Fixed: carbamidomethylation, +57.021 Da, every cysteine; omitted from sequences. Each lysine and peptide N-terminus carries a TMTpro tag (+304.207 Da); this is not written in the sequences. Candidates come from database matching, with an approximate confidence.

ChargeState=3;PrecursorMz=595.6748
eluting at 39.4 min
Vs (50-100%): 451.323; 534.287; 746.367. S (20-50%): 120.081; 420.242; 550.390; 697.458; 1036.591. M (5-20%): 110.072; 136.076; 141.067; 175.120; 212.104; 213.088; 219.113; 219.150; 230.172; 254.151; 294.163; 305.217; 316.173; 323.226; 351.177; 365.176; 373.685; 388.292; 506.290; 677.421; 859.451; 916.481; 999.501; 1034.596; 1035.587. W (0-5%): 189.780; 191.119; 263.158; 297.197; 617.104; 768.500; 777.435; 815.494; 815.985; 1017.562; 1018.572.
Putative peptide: DNPDLGTAFVK, probability 0.99
Modified residues: only the fixed ones; Formula: C68[13C]14H131N15[15N]4O24; Calculated mass: 1783.9965 Da; Error: +3.4 ppm; Intensity explained: 69%; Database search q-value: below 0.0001; Source protein: Arf-GAP with SH3 domain, ANK repeat and PH domain-containing protein 1 (Asap1, Q9QWY8); Residues: 110-120; Species: Mus musculus; Neutral mass: 1784.003 Da
Marked peaks:
* 746.367 = b4
* 451.323 = y1
* 534.287 = b2
* 550.390 = y2
* 120.081 = imm F
* 697.458 = y3
* 420.242 = b1
* 213.088 = internal PD
* 305.217 = intact tag
* 916.481 = b6
* 859.451 = b5
* 212.104 = internal NP
* 506.290 = a2
* 219.113 = internal AF
* 999.501 = b7-H2O
* 768.500 = y4
* 191.119 = internal AF-CO

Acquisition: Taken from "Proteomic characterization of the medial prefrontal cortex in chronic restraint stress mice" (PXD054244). Taxonomy: Mus musculus. The sample: material: medial prefrontal cortex. The sample was digested using trypsin. Mass spectrometer used: Orbitrap Fusion Lumos.